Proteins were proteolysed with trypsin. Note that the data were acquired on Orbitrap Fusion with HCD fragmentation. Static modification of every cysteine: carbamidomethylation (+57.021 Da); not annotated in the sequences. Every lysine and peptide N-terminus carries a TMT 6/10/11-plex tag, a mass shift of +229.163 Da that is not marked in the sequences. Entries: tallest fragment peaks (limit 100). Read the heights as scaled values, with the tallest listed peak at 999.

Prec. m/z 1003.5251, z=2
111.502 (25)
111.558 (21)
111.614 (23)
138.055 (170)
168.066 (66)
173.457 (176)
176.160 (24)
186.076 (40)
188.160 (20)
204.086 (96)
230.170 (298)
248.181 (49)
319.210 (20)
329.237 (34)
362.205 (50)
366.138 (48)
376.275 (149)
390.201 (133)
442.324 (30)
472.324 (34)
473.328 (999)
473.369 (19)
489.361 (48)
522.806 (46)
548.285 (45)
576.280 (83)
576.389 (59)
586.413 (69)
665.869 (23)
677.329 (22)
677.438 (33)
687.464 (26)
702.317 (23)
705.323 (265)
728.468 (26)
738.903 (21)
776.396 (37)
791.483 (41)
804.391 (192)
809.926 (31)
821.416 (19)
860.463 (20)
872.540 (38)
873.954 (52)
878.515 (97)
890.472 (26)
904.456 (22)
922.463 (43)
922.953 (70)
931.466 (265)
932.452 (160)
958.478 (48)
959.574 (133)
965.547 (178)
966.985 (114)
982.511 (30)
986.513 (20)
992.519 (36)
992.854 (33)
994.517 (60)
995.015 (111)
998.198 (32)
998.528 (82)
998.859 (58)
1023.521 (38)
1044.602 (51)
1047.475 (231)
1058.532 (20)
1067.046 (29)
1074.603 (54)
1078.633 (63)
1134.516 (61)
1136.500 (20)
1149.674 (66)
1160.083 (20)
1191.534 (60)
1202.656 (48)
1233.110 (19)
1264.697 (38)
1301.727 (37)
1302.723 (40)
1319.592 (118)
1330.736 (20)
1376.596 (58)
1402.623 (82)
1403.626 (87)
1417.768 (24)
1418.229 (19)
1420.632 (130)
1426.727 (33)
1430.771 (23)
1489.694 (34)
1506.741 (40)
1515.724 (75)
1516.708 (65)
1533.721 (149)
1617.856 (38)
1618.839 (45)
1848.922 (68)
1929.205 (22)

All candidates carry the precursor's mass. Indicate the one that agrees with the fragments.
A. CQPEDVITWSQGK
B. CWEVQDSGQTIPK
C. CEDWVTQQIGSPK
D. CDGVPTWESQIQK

B = CWEVQDSGQTIPK.

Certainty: high, 99%
Assigned peaks: {"230.170": "whole tag", "362.205": "a_1", "376.275": "y_1", "390.201": "b_1", "473.328": "y_2", "548.285": "a_2", "576.280": "b_2", "586.413": "y_3", "677.329": "a_3", "687.464": "y_4", "705.323": "b_3", "776.396": "a_4", "804.391": "b_4", "872.540": "y_6", "904.456": "a_5", "932.452": "b_5", "959.574": "y_7", "994.517": "p-H2O²⁺", "995.015": "p-NH3²⁺", "1047.475": "b_6", "1074.603": "y_8", "1134.516": "b_7", "1191.534": "b_8", "1202.656": "y_9", "1301.727": "y_10", "1302.723": "y_10 isotope", "1319.592": "b_9", "1402.623": "b_10-H2O", "1403.626": "b_10-H2O isotope", "1420.632": "b_10", "1430.771": "y_11", "1516.708": "b_11-NH3", "1533.721": "b_11"}